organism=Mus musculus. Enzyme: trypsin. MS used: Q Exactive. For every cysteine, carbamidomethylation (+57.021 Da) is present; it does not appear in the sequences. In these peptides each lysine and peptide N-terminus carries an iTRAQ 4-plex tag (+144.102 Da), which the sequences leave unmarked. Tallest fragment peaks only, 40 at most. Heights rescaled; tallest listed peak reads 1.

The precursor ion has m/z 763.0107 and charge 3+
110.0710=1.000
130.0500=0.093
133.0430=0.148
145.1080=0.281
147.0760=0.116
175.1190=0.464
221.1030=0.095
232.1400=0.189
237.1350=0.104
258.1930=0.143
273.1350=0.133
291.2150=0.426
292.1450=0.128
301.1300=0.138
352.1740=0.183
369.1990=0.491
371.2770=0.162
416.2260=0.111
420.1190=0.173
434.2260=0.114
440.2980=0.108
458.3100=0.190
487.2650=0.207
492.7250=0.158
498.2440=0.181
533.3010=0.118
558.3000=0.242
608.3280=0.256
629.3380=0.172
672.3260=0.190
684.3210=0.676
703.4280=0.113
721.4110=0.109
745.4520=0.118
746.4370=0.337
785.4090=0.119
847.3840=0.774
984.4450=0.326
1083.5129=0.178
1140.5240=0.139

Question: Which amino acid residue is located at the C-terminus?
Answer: Arginine (R)

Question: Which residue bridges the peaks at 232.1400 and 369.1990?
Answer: The interval measures 137.0590 and matches histidine (H), residue mass 137.0589.

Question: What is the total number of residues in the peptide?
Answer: Number of residues: 18.

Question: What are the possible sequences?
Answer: {"M[Oxidation]HSVGICGSDVHYWEHGR": "high"}

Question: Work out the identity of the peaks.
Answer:
y1 175.12
y2 232.14
y3 369.20
y4 498.24
y5 684.32
y6 847.38
y7 984.45
y7++ 492.73
y8 1083.51
b1 292.15
b5 672.33
b6 785.41
y3-NH3 352.17
b5-CH4SO 608.33
b6-CH4SO 721.41
b10-CH4SO 1140.52
int. VH 237.14
int. HY-CO 273.14
int. HY 301.13
int. CGSD 420.12
imm H 110.07
imm C(cam) 133.04
intact tag 145.11

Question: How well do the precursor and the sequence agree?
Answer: The m/z calculates to 763.0133, so the error is -3.4 ppm.

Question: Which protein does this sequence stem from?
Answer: Sorbitol dehydrogenase (Sord, Q64442), residues 39 to 56.

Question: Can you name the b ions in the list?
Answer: b1, b5 and b6.